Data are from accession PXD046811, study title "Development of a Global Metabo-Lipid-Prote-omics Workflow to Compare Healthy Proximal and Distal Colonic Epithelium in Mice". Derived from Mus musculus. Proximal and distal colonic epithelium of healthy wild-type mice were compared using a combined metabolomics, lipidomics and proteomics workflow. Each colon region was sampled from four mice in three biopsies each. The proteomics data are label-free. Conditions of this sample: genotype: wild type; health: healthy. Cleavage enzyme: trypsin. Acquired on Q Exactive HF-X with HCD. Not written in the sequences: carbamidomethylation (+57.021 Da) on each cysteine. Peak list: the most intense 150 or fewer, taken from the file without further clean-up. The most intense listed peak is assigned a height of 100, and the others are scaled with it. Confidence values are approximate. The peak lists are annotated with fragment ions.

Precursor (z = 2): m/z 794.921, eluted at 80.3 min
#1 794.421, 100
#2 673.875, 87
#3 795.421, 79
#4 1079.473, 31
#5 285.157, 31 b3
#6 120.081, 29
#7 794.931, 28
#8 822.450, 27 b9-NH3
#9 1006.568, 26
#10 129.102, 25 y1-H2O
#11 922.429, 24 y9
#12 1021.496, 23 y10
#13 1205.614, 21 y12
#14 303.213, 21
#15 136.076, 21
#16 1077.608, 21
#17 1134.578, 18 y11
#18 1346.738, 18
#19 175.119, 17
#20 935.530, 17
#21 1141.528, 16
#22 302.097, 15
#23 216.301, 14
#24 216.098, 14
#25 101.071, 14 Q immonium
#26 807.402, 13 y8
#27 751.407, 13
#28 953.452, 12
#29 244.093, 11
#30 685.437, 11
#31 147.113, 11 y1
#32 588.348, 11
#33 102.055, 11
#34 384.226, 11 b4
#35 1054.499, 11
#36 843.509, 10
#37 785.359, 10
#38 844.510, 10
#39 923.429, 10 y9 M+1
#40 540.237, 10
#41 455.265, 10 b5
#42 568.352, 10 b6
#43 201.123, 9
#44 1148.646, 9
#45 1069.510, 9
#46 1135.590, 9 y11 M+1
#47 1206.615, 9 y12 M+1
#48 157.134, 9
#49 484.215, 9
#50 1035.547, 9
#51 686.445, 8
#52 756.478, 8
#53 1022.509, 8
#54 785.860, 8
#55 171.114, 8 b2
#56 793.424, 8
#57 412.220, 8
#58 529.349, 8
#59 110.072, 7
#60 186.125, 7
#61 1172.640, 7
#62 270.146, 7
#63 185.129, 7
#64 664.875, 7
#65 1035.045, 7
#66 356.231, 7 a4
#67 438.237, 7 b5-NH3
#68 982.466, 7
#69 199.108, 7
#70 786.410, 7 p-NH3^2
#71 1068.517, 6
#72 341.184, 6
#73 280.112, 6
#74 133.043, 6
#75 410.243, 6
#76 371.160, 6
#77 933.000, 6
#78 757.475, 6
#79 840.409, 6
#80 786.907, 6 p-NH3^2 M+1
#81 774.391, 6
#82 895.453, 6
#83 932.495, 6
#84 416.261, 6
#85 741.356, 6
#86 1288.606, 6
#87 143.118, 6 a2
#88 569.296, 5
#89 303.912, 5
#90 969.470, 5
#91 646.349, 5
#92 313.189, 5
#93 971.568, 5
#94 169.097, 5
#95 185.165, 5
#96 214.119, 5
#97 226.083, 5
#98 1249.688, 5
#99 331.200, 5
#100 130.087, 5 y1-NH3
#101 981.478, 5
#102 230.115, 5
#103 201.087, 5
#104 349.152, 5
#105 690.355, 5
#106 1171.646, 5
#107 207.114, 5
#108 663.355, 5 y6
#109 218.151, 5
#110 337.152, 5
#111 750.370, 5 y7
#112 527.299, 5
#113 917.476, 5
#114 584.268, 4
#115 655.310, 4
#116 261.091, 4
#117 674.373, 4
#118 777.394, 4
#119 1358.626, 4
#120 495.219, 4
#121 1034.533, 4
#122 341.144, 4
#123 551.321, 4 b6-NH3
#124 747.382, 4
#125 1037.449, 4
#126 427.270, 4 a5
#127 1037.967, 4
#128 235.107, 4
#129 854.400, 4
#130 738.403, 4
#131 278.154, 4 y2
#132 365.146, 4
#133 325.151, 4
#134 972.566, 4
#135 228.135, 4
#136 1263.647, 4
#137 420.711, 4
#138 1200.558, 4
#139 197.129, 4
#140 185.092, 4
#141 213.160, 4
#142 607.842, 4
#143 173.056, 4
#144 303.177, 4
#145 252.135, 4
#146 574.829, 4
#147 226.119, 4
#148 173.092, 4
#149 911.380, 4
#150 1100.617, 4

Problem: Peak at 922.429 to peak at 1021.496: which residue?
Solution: Measured gap 99.067 versus residue mass 99.068: a match to valine (V).

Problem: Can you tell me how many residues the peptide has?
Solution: 16 residues.

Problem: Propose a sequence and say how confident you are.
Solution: GLNVALVN(deam)GSTGQVMK - 99%

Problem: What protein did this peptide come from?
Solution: Protein FAM3D (Fam3d, P97805), residues 99 to 114.

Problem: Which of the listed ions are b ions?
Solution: b2, b3, b4, b5 and b6.

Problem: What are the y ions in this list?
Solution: y1, y2, y6, y7, y8, y9, y10, y11 and y12.